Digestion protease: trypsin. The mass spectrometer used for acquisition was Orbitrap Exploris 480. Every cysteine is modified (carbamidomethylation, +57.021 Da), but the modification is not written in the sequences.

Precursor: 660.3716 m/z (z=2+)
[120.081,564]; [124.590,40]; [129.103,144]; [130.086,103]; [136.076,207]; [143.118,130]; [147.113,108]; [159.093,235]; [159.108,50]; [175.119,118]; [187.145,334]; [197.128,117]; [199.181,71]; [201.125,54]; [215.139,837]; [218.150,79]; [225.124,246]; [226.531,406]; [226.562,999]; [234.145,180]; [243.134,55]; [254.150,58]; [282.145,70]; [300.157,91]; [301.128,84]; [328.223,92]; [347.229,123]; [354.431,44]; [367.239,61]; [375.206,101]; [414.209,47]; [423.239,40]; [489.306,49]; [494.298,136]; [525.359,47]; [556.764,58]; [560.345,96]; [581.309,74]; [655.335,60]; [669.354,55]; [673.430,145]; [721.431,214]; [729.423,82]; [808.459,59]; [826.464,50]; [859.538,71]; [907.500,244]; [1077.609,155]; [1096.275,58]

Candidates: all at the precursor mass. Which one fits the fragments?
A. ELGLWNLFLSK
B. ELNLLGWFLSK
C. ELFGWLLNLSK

A - ELGLWNLFLSK. The number of matched b and y ions is 9 for A, 6 for B and 5 for C.

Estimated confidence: 99%
Marked peaks: 120.08 is imm(F); 129.10 is y1-H2O; 130.09 is y1-NH3; 147.11 is y1; 159.09 is imm(W); 201.13 is int. LS; 215.14 is a2; 225.12 is b2-H2O; 234.15 is y2; 243.13 is b2; 282.15 is b3-H2O; 300.16 is b3; 301.13 is int. WN; 347.23 is y3; 375.21 is int. NLF; 494.30 is y4; 581.31 is b5-H2O; 721.43 is y6; 907.50 is y7; 1077.61 is y9